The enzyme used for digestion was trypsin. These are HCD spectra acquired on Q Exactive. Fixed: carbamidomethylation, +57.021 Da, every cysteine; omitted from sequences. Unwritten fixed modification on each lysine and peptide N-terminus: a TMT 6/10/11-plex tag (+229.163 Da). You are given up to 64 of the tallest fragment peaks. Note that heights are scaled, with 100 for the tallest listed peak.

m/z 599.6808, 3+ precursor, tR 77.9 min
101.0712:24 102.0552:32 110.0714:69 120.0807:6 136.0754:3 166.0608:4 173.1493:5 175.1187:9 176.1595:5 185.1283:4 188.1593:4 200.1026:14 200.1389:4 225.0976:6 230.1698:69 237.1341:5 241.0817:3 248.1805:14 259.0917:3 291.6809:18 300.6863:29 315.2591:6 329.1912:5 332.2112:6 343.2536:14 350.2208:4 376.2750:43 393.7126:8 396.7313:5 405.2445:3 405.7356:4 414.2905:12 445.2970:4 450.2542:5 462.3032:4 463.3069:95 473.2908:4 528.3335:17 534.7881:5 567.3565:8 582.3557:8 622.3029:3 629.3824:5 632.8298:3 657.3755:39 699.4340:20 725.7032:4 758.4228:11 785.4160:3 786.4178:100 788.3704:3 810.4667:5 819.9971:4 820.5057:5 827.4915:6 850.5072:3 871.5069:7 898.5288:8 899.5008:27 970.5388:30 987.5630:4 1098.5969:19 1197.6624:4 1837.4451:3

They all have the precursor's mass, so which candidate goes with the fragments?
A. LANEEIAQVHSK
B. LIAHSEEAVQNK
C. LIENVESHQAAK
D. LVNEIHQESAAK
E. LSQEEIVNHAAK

Answer: A

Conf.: very high
Fragment matches:
376.28 y1 +K
463.31 y2 +S
300.69 y3^2 +H
699.43 y4 +V
350.22 y4^2
827.49 y5 +Q
898.53 y6 +A
343.25 b1 +L
414.29 b2 +A
528.33 b3 +N
657.38 b4 +E
786.42 b5 +E
899.50 b6 +I
970.54 b7 +A
1098.60 b8 +Q
1197.66 b9 +V
445.30 y2-H2O
582.36 y3-H2O
291.68 y3-H2O^2
810.47 y5-NH3
405.24 y5-H2O^2
405.74 y5-NH3^2
315.26 a1
629.38 a4
758.42 a5
871.51 a6
185.13 internal-IA
200.10 internal-AQ
225.10 internal-HS
237.13 internal-VH
241.08 internal-EE-H2O
259.09 internal-EE
101.07 imm(Q)
102.06 imm(E)
110.07 imm(H)
230.17 tag ion